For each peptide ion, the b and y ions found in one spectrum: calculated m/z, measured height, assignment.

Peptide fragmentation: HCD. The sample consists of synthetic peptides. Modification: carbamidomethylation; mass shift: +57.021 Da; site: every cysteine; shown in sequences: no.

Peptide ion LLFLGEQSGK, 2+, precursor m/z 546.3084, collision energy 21
147.113 ... 1 y1
204.134 ... 2 y2
227.175 ... 68 b2
291.166 ... 3 y3
359.690 ... 1 y7^2+
374.244 ... 35 b3
419.225 ... 3 y4
433.224 ... 44 y8^2+
487.328 ... 14 b4
489.766 ... 6 y9^2+
544.349 ... 2 b5
548.267 ... 6 y5
605.289 ... 63 y6
673.392 ... 1 b6
718.373 ... 34 y7
801.451 ... 1 b7
865.441 ... 100 y8
888.483 ... 1 b8
945.504 ... 1 b9
978.525 ... 6 y9

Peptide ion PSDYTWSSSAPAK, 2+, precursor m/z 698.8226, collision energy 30
147.113 ... 17 y1
185.092 ... 35 b2
218.150 ... 7 y2
300.119 ... 77 b3
315.203 ... 100 y3
386.240 ... 16 y4
463.182 ... 26 b4
473.272 ... 12 y5
560.304 ... 23 y6
564.230 ... 19 b5
647.336 ... 66 y7
750.309 ... 7 b6
833.415 ... 78 y8
837.341 ... 4 b7
934.463 ... 80 y9
1011.405 ... 1 b9
1082.443 ... 4 b10
1097.526 ... 34 y10
1212.553 ... 47 y11
1299.585 ... 51 y12

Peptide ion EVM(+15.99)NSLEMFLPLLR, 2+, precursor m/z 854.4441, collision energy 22
175.119 ... 11 y1
498.340 ... 100 y4
611.424 ... 33 y5
740.389 ... 26 y12^2+
758.492 ... 25 y6
819.355 ... 9 b7
889.533 ... 37 y7
1018.575 ... 50 y8
1097.464 ... 8 b9
1131.659 ... 10 y9
1210.548 ... 33 b10
1218.692 ... 13 y10
1332.734 ... 12 y11

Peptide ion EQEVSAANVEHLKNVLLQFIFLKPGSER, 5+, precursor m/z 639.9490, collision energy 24
175.119 ... 11 y1
258.108 ... 54 b2
273.138 ... 21 y5^2+
337.185 ... 8 y6^2+
387.151 ... 12 b3
398.561 ... 12 y10^3+
467.261 ... 56 y8^2+
478.942 ... 22 y12^3+
486.219 ... 8 b4
523.803 ... 47 y9^2+
545.268 ... 61 y5
549.659 ... 10 y14^3+
550.281 ... 8 b15^3+
597.338 ... 100 y10^2+
625.671 ... 9 b17^3+
630.372 ... 13 y16^3+
661.367 ... 83 y11^2+
673.363 ... 18 y6
713.753 ... 15 y18^3+
717.380 ... 11 b19^3+
717.909 ... 98 y12^2+
756.767 ... 19 y19^3+
774.451 ... 47 y13^2+
789.790 ... 12 y20^3+
827.804 ... 26 y21^3+
851.483 ... 39 y22^3+
875.162 ... 21 y23^3+
904.173 ... 42 y24^3+

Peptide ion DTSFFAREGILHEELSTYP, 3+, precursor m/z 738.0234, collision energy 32
116.071 ... 100 y1
217.082 ... 3 b2
279.134 ... 10 y2
687.844 ... 13 b12^2+
752.365 ... 20 b13^2+
816.886 ... 54 b14^2+
873.428 ... 35 b15^2+
916.944 ... 7 b16^2+
954.432 ... 2 b8
967.468 ... 5 b17^2+
1124.537 ... 6 b10
1237.621 ... 10 b11
1374.680 ... 2 b12

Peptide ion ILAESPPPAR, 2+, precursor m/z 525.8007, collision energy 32
175.119 ... 4 y1
227.175 ... 58 b2
246.156 ... 1 y2
269.161 ... 16 y5^2+
298.213 ... 17 b3
312.677 ... 6 y6^2+
343.209 ... 5 y3
377.198 ... 1 y7^2+
412.717 ... 1 y8^2+
427.255 ... 4 b4
440.262 ... 18 y4
469.259 ... 2 y9^2+
514.287 ... 1 b5
537.314 ... 82 y5
611.340 ... 1 b6
624.346 ... 59 y6
753.389 ... 32 y7
824.426 ... 100 y8
937.510 ... 8 y9

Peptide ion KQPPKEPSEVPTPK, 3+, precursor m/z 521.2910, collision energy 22
147.113 ... 1 y1
244.166 ... 3 y2
257.161 ... 7 b2
290.184 ... 1 b5^2+
354.214 ... 1 b3
354.706 ... 7 b6^2+
403.232 ... 1 b7^2+
427.735 ... 22 y8^2+
442.266 ... 4 y4
446.748 ... 1 b8^2+
492.256 ... 2 y9^2+
511.269 ... 2 b9^2+
541.334 ... 2 y5
556.303 ... 1 y10^2+
560.803 ... 2 b10^2+
579.361 ... 4 b5
604.830 ... 3 y11^2+
653.356 ... 100 y12^2+
659.854 ... 5 b12^2+
670.377 ... 1 y6
708.380 ... 12 b13^2+
708.404 ... 12 b6
717.385 ... 13 y13^2+
757.409 ... 1 y7
854.462 ... 6 y8
983.504 ... 1 y9

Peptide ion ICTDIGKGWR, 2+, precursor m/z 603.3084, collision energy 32
175.119 ... 9 y1
274.122 ... 22 b2
302.172 ... 1 y5^2+
358.714 ... 4 y6^2+
361.198 ... 2 y2
375.170 ... 2 b3
416.227 ... 2 y7^2+
418.220 ... 12 y3
466.751 ... 8 y8^2+
490.197 ... 9 b4
546.315 ... 6 y4
546.766 ... 52 y9^2+
603.336 ... 100 y5
716.420 ... 27 y6
831.447 ... 22 y7
932.495 ... 64 y8
1031.498 ... 1 b9
1092.526 ... 19 y9

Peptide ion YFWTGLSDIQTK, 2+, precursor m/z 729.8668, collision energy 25
147.113 ... 4 y1
248.160 ... 11 y2
311.139 ... 67 b2
376.219 ... 12 y3
402.727 ... 1 y7^2+
481.761 ... 1 y9^2+
489.303 ... 11 y4
497.218 ... 25 b3
574.801 ... 50 y10^2+
598.266 ... 21 b4
604.330 ... 14 y5
648.335 ... 6 y11^2+
655.287 ... 5 b5
691.362 ... 48 y6
768.372 ... 8 b6
804.446 ... 20 y7
855.404 ... 1 b7
861.468 ... 100 y8
962.515 ... 96 y9
970.430 ... 1 b8
1083.515 ... 2 b9
1148.595 ... 83 y10
1211.573 ... 1 b10
1295.663 ... 4 y11
1312.621 ... 1 b11